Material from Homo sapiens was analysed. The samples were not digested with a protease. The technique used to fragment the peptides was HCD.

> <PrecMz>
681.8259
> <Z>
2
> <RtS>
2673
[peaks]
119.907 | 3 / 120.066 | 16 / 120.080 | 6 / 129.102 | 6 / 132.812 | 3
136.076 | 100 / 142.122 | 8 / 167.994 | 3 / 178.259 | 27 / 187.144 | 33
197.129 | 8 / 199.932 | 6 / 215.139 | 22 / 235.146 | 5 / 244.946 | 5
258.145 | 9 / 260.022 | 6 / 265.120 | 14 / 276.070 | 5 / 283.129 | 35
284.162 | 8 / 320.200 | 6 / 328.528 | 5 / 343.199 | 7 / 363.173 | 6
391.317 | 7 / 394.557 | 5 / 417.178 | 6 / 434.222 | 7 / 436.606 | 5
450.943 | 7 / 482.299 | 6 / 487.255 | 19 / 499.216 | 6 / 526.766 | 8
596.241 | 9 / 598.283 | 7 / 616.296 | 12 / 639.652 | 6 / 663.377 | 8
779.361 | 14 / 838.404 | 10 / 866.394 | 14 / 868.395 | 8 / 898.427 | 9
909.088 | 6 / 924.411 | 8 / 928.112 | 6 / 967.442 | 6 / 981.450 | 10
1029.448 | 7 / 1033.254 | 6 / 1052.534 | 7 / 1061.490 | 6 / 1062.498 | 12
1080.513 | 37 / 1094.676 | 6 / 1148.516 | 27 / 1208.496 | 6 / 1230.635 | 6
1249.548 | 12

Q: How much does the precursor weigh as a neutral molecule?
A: It is 1361.637 Da, since (m/z − 1.00728) × 2 gives that value.

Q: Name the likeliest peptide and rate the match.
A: ITSYEKSDGVYT
Probability correct: 0.99

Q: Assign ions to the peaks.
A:
* 120.07 = y(1)
* 136.08 = immonium Y
* 187.14 = a(2)
* 197.13 = b(2)-H2O
* 215.14 = b(2)
* 258.15 = internal EK
* 265.12 = y(2)-H2O
* 283.13 = y(2)
* 284.16 = b(3)-H2O
* 898.43 = y(8)
* 981.45 = b(9)
* 1052.53 = a(10)
* 1061.49 = y(9)
* 1062.50 = b(10)-H2O
* 1080.51 = b(10)
* 1148.52 = y(10)
* 1249.55 = y(11)